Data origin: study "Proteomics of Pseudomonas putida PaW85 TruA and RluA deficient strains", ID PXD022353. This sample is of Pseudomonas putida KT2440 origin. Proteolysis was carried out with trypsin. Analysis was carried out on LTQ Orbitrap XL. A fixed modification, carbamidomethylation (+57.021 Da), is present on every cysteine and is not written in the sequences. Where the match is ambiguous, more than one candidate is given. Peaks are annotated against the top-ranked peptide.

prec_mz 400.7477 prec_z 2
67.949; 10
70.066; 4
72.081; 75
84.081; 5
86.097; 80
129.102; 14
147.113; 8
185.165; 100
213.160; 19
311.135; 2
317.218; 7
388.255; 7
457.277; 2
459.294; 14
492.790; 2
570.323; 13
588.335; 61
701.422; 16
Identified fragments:
- 147.113: y1
- 317.218: y3
- 388.255: y4
- 459.294: y5
- 588.335: y6
- 701.422: y7
- 213.160: b2
- 129.102: y1-H2O
- 570.323: y6-H2O
- 185.165: a2
- 72.081: imm V
- 84.081: imm K-NH3
- 86.097: imm L/I
Top candidate: VIEAAGLK (almost certain)
Mods: none
Calculated mass: 799.4804 Da
Error: +0.6 ppm
Observed mass: 799.481 Da